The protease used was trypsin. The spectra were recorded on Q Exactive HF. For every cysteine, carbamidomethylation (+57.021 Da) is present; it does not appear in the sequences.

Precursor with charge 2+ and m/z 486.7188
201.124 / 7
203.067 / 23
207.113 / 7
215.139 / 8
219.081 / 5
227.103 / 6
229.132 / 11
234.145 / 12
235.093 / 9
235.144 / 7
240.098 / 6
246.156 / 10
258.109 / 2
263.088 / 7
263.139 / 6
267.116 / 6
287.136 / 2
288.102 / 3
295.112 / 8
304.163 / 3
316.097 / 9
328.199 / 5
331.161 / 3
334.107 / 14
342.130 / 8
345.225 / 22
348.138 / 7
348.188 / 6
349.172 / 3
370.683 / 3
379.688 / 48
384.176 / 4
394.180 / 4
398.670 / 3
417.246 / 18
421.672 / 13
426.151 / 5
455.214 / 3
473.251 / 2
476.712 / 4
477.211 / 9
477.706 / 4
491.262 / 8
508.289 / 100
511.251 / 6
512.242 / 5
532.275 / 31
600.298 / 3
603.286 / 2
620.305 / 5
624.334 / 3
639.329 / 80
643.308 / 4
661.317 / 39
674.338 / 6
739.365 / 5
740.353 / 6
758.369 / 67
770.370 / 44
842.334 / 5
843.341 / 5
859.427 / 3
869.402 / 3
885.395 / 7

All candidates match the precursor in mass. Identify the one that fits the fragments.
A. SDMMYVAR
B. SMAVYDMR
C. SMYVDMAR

Best fit: A
Ion matches (b and y): 8 for A, 2 for B and 3 for C.

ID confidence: confident, 99%
Marked peaks: 203.067 b2 | 229.132 y2-NH3 | 235.093 internal-MM-CO | 235.144 internal-YV-CO | 246.156 y2 | 263.088 internal-MM | 263.139 internal-YV | 267.116 internal-MY-CO | 295.112 internal-MY | 316.097 b3-H2O | 328.199 y3-NH3 | 334.107 b3 | 345.225 y3 | 394.180 internal-MYV | 426.151 internal-MMY | 491.262 y4-NH3 | 508.289 y4 | 639.329 y5 | 770.370 y6 | 885.395 y7
Another precursor seems to contribute: LTPEDIER (2+, m/z 486.76): 215.139 b2 | 304.163 y2 | 417.246 y3 | 532.275 y4 | 661.317 y5 | 758.369 y6